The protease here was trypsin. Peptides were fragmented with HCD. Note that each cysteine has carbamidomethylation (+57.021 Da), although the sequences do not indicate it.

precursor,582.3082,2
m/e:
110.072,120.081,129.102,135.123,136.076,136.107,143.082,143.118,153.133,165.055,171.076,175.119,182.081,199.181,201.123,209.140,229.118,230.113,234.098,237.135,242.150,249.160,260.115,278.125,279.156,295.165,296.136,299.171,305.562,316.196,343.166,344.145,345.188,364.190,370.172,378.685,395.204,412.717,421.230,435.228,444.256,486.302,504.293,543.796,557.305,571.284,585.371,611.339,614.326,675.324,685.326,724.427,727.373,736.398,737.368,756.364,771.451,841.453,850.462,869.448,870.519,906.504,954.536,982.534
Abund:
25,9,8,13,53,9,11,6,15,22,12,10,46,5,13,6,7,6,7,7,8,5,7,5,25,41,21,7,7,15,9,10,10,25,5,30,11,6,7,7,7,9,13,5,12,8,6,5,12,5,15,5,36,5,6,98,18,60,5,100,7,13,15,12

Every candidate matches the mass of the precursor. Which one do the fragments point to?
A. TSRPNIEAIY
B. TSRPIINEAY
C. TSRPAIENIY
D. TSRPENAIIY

Answer D: TSRPENAIIY. b and y ions matched to peaks: 6 for A, 3 for B, 6 for C and 11 for D.

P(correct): 0.99
Fragment matches: b8 at 869.45; b7 at 756.36; a8 at 841.45; Imm-Y at 136.08; y1 at 182.08; y2 at 295.17; b7 2+ at 378.69; a9 at 954.54; b6 at 685.33; b9 at 982.53; b2-H2O at 171.08; b3 at 345.19; b6 2+ at 343.17; b5 at 571.28; internal NAI at 299.17; b8 2+ at 435.23; b7-NH3 2+ at 370.17